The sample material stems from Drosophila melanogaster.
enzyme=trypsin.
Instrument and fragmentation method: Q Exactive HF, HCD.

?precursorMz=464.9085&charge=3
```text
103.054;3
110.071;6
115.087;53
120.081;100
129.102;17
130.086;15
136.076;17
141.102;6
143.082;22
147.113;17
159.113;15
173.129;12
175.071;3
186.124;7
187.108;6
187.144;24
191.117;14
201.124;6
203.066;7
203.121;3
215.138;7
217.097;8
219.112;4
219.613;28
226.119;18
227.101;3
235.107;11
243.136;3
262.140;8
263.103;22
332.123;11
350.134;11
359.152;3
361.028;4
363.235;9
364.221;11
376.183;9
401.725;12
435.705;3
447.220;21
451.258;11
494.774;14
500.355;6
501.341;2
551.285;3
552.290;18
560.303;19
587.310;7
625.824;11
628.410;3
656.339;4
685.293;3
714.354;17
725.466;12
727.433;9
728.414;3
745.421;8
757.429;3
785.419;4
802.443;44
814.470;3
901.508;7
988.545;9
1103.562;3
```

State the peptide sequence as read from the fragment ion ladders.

The precursor m/z of 464.9085 at charge 3+ translates to a neutral mass of 1391.704 Da.

Reading from the C-terminal end, the y series starts at water plus a proton (19.018):
y1 147.113: +128.095 = K
y2 262.140: +115.027 = D
y3 376.183: +114.043 = N
y4 447.220: +71.037 = A
y5 560.303: +113.083 = L/I
y6 745.421: +185.118 = K(+57.02)
y7 802.443: +57.022 = G
y8 901.508: +99.065 = V
y9 988.545: +87.037 = S
y10 1103.562: +115.017 = D
From the last y ion to the intact peptide (MH+): 289.15 = residues left unassigned

From these steps alone: [289.15]DSVGK(+57.02)LANDK. L stands for leucine or isoleucine, which have the same mass.

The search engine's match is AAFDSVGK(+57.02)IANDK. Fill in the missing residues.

289.15 = AAF (calculated 289.143)
Whole peptide: calculated 1391.704 Da, measured 1391.704.

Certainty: 0.90
Explained peaks:
120.081	imm. F
115.087	a2
802.443	y7
143.082	b2
263.103	int FD
447.220	y4
560.303	y5
552.290	y10²⁺
129.102	y1-H2O
147.113	y1
159.113	int SV-CO
130.086	y1-NH3
494.774	y9²⁺
191.117	int AF-CO
401.725	y7²⁺
625.824	y11²⁺
235.107	int FD-CO
350.134	int FDS
332.123	int FDS-H2O
451.258	y8²⁺
376.183	y3
988.545	y9
745.421	y6
262.140	y2
901.508	y8
203.066	int DS
187.108	int SV
785.419	y7-NH3
219.112	int AF
175.071	int DS-CO
359.152	y3-NH3
1103.562	y10